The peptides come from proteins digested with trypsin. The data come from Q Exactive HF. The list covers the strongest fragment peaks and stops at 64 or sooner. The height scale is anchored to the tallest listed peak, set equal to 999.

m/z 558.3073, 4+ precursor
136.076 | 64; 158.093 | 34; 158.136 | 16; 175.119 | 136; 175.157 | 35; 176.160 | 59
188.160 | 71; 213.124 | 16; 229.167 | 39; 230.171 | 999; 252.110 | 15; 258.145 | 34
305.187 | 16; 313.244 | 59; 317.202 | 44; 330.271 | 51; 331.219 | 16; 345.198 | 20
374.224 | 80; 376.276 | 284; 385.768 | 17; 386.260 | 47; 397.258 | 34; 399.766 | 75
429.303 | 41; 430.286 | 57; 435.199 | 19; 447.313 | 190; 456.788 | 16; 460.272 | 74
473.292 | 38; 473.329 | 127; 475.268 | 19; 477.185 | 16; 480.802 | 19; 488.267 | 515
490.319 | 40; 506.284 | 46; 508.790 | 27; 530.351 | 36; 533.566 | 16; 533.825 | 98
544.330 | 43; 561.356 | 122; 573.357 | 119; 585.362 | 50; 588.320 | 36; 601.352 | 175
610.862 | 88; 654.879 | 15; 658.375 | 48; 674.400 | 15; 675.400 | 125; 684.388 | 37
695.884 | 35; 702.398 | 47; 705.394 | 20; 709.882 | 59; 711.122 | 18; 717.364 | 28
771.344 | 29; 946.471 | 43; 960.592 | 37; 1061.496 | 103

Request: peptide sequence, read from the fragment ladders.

Precursor at m/z 558.3073 and 4+, hence neutral mass 2229.200 Da.

y series, read from the C-terminus, starting from water plus a proton (19.018):
y1 376.276: +357.258 = K(+229.16)
y2 447.313: +71.037 = A
y3 561.356: +114.043 = N
y4 675.400: +114.044 = N
The gap from the last y ion to the whole peptide (MH+) is 1554.81, which corresponds to a gap, left open

b-ion ladder, read starting at the N-terminus, from a single proton (1.007):
b1 317.202: +316.195 = S with the terminal +229.16
b2 374.224: +57.022 = G
b3 488.267: +114.043 = N
b4 601.352: +113.085 = L/I
b5 702.398: +101.046 = T
b7 946.471: +244.073 = possibly D + E, or M(+15.99) + P (order not shown)
b8 1061.496: +115.025 = D

b 1061.496 plus y 675.400 differs from the neutral mass plus two protons by 494.32 = possibly H + K(+229.16) (order not shown)

These singly charged ions give only part of the sequence: (+229.16)-SGNLT<244.073>D<494.32>NNAK(+229.16). Each L may be isoleucine.

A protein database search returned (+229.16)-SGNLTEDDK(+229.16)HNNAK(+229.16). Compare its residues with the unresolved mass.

244.073 Da is ED, whose residues add up to 244.070.
494.32 Da is K(+229.16)H, whose residues add up to 494.317.
Calculated mass 2229.196 Da; observed 2229.200 Da.

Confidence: 0.99
Ion assignments:
376.28  y1
447.31  y2
561.36  y3
675.40  y4
585.36  y6++
317.20  b1
374.22  b2
488.27  b3
601.35  b4
702.40  b5
946.47  b7
1061.50  b8
709.88  b9++
429.30  y2-H2O
430.29  y2-NH3
544.33  y3-NH3
658.38  y4-NH3
684.39  b5-H2O
460.27  a3
573.36  a4
674.40  a5
252.11  int(HN)
473.29  int(DK(+229.16))
588.32  int(DDK(+229.16))
717.36  int(EDDK(+229.16))
230.17  tag ion